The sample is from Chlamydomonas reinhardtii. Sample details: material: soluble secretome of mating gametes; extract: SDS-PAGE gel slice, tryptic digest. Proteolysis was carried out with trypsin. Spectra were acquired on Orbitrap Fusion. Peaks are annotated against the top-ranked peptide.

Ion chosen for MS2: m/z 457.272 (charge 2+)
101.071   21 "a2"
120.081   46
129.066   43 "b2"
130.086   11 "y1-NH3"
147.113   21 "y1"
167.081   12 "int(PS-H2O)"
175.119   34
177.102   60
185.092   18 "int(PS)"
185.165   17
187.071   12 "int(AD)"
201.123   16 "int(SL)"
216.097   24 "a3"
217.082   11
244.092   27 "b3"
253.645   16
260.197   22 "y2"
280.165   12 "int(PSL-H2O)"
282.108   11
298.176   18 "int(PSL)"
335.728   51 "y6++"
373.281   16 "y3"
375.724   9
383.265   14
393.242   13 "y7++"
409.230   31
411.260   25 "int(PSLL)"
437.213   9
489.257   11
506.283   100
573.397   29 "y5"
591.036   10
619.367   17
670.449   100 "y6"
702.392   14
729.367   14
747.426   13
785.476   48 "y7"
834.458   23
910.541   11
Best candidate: GADPSLLLK
Conf.: 0.99
Other contenders: none found
Modifications: none; Matched intensity: 53%; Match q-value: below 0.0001; From protein: DUF218 domain-containing protein (CHLRE_13g606800v5, A8JB02); Residues: 165-173; Protein's organism: Chlamydomonas reinhardtii; Precursor neutral mass: 912.529 Da